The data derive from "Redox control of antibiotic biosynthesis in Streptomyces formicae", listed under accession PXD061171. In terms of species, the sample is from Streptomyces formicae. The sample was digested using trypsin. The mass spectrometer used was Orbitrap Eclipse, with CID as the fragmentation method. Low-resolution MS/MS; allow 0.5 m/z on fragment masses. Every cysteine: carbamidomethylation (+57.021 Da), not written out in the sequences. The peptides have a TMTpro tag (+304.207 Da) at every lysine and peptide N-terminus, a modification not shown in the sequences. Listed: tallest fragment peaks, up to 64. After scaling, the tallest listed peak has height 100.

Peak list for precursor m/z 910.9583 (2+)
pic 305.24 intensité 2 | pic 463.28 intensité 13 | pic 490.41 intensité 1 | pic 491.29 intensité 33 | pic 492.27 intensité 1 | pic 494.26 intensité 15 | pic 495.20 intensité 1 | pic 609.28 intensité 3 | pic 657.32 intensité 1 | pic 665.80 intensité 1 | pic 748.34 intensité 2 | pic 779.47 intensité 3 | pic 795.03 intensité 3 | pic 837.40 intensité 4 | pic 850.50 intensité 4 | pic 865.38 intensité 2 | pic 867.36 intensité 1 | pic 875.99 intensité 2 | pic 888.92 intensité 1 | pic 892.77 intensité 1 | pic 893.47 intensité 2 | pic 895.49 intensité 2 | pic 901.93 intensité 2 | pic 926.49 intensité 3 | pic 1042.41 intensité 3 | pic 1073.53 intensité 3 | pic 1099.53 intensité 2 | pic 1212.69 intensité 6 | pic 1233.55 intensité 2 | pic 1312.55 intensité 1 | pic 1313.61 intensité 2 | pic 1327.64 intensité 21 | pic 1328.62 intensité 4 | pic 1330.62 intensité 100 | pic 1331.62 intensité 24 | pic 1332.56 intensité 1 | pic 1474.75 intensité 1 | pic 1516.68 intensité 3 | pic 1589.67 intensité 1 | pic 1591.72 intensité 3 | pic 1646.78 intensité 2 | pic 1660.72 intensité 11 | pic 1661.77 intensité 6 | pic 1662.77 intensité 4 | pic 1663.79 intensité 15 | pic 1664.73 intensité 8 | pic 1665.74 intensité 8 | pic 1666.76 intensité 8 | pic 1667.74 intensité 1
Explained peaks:
494.26 → y4
609.28 → y5 +D
779.47 → y7 +GI
926.49 → y8 +F
1073.53 → y9 +F
1233.55 → y10 +C
1330.62 → y11 +P
491.29 → b1 +W
748.34 → b3 +PC
895.49 → b4 +F
1042.41 → b5 +F
1099.53 → b6 +G
1212.69 → b7 +I
1327.64 → b8 +D
1474.75 → b9 +F
1646.78 → b11 +AT
1313.61 → y11-17
463.28 → a1
901.93 → prec-18^2
492.27 → b1+i
495.20 → y4+i
1328.62 → b8+i
1331.62 → y11+i
Plausible peptides:
1) WPCFFGIDFATR, 0.99
Mods: only the fixed ones; Calculated mass: 1819.9041 Da; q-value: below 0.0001; Protein: Amidophosphoribosyltransferase (purF, A0A291QBS5); Precursor neutral mass: 1819.902 Da